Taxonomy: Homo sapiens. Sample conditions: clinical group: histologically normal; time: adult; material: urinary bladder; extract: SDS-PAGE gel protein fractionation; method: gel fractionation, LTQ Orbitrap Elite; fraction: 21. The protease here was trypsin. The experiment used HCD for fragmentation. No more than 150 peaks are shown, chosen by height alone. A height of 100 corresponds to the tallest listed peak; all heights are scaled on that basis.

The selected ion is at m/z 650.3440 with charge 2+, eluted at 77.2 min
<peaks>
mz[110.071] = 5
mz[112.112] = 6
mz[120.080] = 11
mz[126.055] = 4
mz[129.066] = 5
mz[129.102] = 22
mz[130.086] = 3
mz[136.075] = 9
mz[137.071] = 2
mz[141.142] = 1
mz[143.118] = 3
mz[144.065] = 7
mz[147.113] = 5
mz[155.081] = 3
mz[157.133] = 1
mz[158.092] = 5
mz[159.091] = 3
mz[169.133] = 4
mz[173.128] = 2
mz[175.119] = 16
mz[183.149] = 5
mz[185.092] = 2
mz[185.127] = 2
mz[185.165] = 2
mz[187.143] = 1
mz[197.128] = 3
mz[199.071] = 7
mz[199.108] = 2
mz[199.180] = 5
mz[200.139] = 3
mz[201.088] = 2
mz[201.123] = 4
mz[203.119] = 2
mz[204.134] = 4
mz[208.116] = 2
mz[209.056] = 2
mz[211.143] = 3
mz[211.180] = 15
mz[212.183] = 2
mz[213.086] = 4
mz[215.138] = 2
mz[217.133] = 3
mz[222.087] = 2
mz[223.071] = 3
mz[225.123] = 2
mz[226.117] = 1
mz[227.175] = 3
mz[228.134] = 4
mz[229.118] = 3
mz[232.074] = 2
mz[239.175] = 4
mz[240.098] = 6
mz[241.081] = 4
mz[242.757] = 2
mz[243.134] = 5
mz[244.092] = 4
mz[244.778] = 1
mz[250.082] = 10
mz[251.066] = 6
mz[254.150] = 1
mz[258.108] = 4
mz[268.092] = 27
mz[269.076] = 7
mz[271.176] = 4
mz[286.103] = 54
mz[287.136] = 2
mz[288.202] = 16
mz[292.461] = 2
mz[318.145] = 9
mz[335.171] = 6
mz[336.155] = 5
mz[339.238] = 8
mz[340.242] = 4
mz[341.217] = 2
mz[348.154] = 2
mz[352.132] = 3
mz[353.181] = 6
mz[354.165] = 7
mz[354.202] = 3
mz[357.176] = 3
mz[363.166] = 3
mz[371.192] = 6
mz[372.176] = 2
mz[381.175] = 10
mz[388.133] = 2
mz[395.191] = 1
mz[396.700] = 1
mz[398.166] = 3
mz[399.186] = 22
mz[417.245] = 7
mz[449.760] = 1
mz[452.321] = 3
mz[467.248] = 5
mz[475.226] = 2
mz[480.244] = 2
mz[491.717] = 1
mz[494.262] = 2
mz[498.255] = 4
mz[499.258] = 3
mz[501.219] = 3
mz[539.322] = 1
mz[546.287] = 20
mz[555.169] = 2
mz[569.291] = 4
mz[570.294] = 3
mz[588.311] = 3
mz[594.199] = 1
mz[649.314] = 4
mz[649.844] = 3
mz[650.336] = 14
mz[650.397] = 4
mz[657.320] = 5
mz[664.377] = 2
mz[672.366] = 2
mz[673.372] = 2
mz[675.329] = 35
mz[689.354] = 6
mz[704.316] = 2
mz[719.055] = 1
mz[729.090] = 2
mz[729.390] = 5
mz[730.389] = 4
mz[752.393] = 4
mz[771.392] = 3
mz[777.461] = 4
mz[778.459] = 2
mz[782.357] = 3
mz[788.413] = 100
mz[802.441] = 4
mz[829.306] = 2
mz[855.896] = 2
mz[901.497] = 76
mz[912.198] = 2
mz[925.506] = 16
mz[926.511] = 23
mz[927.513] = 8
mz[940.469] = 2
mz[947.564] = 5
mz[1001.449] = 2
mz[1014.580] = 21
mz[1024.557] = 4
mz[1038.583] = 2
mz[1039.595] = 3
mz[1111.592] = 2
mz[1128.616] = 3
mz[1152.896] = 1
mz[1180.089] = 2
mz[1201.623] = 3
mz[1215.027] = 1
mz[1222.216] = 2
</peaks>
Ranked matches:
1) [Acetyl]-ENLLLEEELR, probability 99%
Theoretical neutral mass: 1298.6718 Da | Share of listed intensity explained: 53% | Cleavages seen: 9 of 9 | Organism: Homo sapiens | Residues the ladder does not order: none
Marked peaks: 175.119 y1, 288.202 y2, 417.245 y3, 546.287 y4, 675.329 y5, 788.413 y6, 901.497 y7, 1014.580 y8, 1128.616 y9, 286.103 b2, 399.186 b3, 158.092 y1-NH3, 271.176 y2-NH3, 657.320 y5-H2O, 771.392 y6-NH3, 1111.592 y9-NH3, 268.092 b2-H2O, 269.076 b2-NH3, 381.175 b3-H2O, 494.262 b4-H2O, 144.065 a1, 258.108 a2, 371.192 a3, 199.180 int LL-CO, 200.139 int NL-CO, 215.138 int LE-CO, 225.123 int LE-H2O, 227.175 int LL, 228.134 int NL, 243.134 int LE, 341.217 int NLL, 354.165 int LEE-H2O, 372.176 int LEE, 388.133 int EEE, 501.219 int LEEE